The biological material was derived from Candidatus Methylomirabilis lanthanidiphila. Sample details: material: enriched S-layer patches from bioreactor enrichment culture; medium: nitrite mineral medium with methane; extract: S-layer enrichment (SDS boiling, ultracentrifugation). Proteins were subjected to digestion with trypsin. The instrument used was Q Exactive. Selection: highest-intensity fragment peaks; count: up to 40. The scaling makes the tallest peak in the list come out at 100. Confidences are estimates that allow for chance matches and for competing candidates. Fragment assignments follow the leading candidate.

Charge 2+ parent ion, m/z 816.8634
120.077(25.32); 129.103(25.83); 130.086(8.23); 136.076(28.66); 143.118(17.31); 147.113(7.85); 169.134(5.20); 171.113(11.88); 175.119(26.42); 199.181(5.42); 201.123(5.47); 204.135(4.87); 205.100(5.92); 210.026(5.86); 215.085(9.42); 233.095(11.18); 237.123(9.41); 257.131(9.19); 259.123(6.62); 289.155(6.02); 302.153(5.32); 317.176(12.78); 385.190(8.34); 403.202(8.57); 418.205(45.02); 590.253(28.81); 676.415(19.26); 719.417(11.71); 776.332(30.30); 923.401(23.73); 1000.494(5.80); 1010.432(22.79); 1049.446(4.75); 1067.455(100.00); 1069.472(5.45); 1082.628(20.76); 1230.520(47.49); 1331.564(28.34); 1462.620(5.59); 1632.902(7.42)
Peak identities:
175.119 y1 +R
418.205 y4 +GGE
590.253 y6 +GD
776.332 y7 +W
923.401 y8 +F
1010.432 y9 +S
1067.455 y10 +G
1230.520 y11 +Y
1331.564 y12 +T
171.113 b2 +GL
302.153 b3 +M
403.202 b4 +T
1049.446 y10-H2O
385.190 b4-H2O
143.118 a2
205.100 MT-CO internal
215.085 MT-H2O internal
233.095 MT internal
136.076 imm. Y
Possible sequences:
* GLMTYGSFWGDGGER (confidence 99%)
Chemical formula: C72H101N19O23S; Precursor error: +5.1 ppm; Backbone bonds with an ion: 10 of 14; Source protein: Nitric-oxide reductase (MELA_02433, A0A564ZL32); Precursor neutral mass: 1631.712 Da; Residues whose order the peaks leave open: G1-L2, G10-D11, G12-E14